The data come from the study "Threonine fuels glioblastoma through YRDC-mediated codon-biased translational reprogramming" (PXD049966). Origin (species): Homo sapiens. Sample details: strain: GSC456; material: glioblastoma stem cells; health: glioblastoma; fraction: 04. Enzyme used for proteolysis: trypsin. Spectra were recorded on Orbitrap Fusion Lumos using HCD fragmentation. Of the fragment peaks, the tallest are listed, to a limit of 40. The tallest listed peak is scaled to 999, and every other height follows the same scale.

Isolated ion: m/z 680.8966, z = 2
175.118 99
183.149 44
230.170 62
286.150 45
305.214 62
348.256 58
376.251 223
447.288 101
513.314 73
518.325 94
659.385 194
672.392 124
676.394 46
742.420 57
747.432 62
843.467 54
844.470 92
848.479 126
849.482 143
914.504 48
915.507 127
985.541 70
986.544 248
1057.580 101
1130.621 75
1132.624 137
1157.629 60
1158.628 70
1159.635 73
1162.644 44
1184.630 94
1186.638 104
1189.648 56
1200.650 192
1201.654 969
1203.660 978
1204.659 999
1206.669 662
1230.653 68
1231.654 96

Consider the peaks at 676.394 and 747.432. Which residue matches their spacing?
Observed 71.038, residue mass 71.037, matched to alanine (A).

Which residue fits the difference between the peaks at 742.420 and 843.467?
Peak-to-peak difference 101.047; matches threonine (T), residue mass 101.048.

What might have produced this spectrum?
[TMTpro]-AAATGATPIAGR
Estimated confidence: 0.99
Alternative assignments: none close

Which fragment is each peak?
175.118 y1+, 286.150 y3-NH3+, 305.214 cleaved tag, 348.256 a1+, 376.251 b1+, 447.288 b2+, 513.314 y5+, 518.325 b3+, 676.394 b5+, 742.420 y8+, 747.432 b6+, 843.467 y9+, 848.479 b7+, 914.504 y10+, 985.541 y11+